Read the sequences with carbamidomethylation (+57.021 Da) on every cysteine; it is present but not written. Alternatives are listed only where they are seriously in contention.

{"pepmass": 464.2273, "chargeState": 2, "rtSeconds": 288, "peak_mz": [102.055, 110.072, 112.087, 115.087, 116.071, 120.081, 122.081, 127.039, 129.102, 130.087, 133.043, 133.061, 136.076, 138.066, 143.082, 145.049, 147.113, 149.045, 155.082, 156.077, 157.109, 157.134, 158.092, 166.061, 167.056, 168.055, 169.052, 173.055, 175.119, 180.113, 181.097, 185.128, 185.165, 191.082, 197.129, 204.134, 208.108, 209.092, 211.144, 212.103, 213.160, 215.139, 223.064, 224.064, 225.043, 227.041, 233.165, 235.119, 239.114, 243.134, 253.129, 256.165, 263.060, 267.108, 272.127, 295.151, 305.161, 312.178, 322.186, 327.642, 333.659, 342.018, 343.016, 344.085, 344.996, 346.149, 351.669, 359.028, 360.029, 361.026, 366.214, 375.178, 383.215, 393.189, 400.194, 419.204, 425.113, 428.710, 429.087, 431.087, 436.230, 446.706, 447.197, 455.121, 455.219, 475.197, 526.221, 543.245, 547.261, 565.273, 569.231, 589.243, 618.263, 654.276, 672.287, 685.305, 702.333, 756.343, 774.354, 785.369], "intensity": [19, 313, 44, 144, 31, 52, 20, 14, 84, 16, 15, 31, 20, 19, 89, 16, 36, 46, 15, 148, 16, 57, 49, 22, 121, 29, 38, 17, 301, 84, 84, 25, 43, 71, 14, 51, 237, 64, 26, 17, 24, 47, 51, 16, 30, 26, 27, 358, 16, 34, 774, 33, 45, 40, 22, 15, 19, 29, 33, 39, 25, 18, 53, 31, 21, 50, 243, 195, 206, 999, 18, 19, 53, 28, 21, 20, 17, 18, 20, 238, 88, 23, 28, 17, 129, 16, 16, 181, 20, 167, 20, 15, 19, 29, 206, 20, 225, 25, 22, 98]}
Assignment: AALECAHR - very strong
Mods: only the fixed ones
Chemical formula: C37H62N14O12S
Calculated mass: 926.4392 Da
Mass error: +0.9 ppm
Backbone bonds with an ion: 7 of 7
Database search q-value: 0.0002
Precursor neutral mass: 926.440 Da
Fragment annotation:
110.07 Imm-H
175.12 y1
672.29 y5
543.25 y4
115.09 a2
455.22 prec-H2O++
785.37 y6
143.08 b2
383.22 y3
158.09 y1-NH3
112.09 Imm-R-NH3
327.64 y5-H2O++
256.17 b3
312.18 y2
654.28 y5-H2O
393.19 y6++
272.13 y4++
102.06 Imm-E
428.71 y7++
526.22 y4-NH3
157.11 y1-H2O
295.15 y2-NH3
133.04 Imm-C(cam)

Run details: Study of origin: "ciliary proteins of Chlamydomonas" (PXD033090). The sample analysed here came from Chlamydomonas reinhardtii. Conditions of this sample: strain: 21gr (CC-1690, mt+); genotype: wild type; material: cilia. Digestion of the proteins employed trypsin. Instrument used: Q Exactive HF. Fragmentation used: HCD.